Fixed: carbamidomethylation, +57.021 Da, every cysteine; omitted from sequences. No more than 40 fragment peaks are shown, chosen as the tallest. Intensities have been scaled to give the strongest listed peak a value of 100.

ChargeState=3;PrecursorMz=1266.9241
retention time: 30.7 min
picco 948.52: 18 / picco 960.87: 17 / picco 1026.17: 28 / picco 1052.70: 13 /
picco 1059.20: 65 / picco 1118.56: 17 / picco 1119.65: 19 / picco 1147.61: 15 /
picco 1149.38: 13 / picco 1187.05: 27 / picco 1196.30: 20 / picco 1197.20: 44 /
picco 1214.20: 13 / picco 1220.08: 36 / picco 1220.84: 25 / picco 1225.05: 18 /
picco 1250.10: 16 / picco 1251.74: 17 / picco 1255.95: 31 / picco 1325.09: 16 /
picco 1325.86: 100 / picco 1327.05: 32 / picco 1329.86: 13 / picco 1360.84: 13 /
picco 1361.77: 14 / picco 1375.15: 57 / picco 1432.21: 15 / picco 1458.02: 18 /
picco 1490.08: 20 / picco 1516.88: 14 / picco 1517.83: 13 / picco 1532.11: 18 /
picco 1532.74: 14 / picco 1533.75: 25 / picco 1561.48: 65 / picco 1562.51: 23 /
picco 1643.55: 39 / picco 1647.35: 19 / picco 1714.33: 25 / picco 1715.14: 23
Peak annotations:
| m/z | ion |
|---|---|
| 960.87 | y18++ |
| 1026.17 | y19++ |
| 1147.61 | y11 |
| 1196.30 | y23++ |
| 1220.08 | b23++ |
| 1325.09 | y25++ |
| 1360.84 | y13 |
| 1516.88 | y15 |
| 1517.83 | y15 isotope |
| 1532.11 | y29++ |
Candidate: AAVNCYGSNDVQEGVAIMHHEGVNVSITGNSTNPTR
ID confidence: 90%
PTMs: only the fixed ones
Precursor mass error: +0.5 ppm
Matched intensity: 18%
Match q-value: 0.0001
Protein match: GGGtGRT protein (B2M23_11425, A0AAC9W3C5)
Position in protein: 198-233
Taxon: Eubacterium limosum
Neutral mass: 3797.750 Da

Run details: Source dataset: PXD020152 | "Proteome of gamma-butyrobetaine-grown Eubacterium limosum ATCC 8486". Origin (species): Eubacterium limosum. Sample details: strain: ATCC 8486; genome: CP019962.1; material: cells; treatment: gamma-butyrobetaine as growth substrate; dose: 50 mM; medium: defined anaerobic low salt medium. Proteins were cut into peptides with trypsin. Mass spectrometer: Orbitrap Fusion. Fragment masses are of low resolution, good to about 0.5 m/z.